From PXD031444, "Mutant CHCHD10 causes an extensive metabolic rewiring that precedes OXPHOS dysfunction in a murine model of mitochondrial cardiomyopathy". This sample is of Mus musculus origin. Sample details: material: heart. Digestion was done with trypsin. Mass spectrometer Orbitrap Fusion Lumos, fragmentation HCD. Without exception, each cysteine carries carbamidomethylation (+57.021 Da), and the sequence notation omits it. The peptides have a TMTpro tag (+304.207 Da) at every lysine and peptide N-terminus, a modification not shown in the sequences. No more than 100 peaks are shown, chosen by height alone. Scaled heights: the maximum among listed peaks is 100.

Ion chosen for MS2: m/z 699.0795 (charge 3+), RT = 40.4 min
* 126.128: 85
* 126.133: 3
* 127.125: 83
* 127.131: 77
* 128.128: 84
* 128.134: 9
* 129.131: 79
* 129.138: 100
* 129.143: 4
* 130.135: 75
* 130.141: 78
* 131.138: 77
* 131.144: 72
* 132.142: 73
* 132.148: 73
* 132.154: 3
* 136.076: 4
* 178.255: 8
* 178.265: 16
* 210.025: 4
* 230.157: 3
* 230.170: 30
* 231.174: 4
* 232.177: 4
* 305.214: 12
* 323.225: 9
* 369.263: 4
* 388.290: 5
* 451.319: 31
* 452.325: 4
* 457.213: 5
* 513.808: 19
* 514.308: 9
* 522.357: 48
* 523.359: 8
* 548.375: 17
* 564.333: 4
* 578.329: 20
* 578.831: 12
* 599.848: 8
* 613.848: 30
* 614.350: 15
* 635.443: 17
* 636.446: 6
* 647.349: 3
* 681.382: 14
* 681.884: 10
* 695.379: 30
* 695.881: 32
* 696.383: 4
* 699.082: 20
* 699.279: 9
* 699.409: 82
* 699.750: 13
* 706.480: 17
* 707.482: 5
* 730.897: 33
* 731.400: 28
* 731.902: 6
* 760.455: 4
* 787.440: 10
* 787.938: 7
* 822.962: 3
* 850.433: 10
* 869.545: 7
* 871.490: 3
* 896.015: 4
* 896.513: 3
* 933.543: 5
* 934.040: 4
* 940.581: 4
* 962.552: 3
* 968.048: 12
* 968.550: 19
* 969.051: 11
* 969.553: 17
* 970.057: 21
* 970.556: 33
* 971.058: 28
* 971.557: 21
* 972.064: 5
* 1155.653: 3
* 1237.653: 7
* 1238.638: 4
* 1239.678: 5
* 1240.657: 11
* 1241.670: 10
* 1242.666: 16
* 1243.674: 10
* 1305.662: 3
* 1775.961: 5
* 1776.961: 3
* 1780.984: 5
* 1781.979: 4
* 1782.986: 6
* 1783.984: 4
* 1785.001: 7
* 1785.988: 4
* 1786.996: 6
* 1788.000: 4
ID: KSSDEAYAIAK
Estimated probability: 0.99
PTMs: only the fixed ones
Chemical formula: C75[13C]21H158N16[15N]6O28
Calculated mass: 2094.2143 Da
Error: +1.2 ppm
Bonds covered: 8 of 10
From protein: Succinate--CoA ligase [ADP-forming] subunit beta, mitochondrial (Sucla2, Q9Z2I9)
Location: 78-88
Species: Mus musculus
Precursor neutral mass: 2094.217 Da
Order taken from the database: S2-D4
Matched peaks: 126.128: reporter; 126.133: reporter; 127.125: reporter; 127.131: reporter; 128.128: reporter; 128.134: reporter; 129.131: reporter; 129.138: reporter; 129.143: reporter; 130.135: reporter; 130.141: reporter; 131.138: reporter; 131.144: reporter; 132.142: reporter; 132.148: reporter; 132.154: reporter; 136.076: imm(Y); 305.214: whole tag; 369.263: b1²⁺; 451.319: y1; 452.325: y1 isotope; 513.808: b4²⁺; 514.308: b4²⁺ isotope; 522.357: y2; 523.359: y2 isotope; 578.329: b5²⁺; 578.831: b5²⁺ isotope; 613.848: b6²⁺; 614.350: b6²⁺ isotope; 635.443: y3; 636.446: y3 isotope; 695.379: b7²⁺; 695.881: b7²⁺ isotope; 696.383: b7²⁺ 2nd isotope; 699.082: prec³⁺; 706.480: y4; 707.482: y4 isotope; 730.897: b8²⁺; 731.400: b8²⁺ isotope; 731.902: b8²⁺ 2nd isotope; 787.440: b9²⁺; 787.938: b9²⁺ isotope; 822.962: b10²⁺; 869.545: y5; 940.581: y6; 1155.653: b5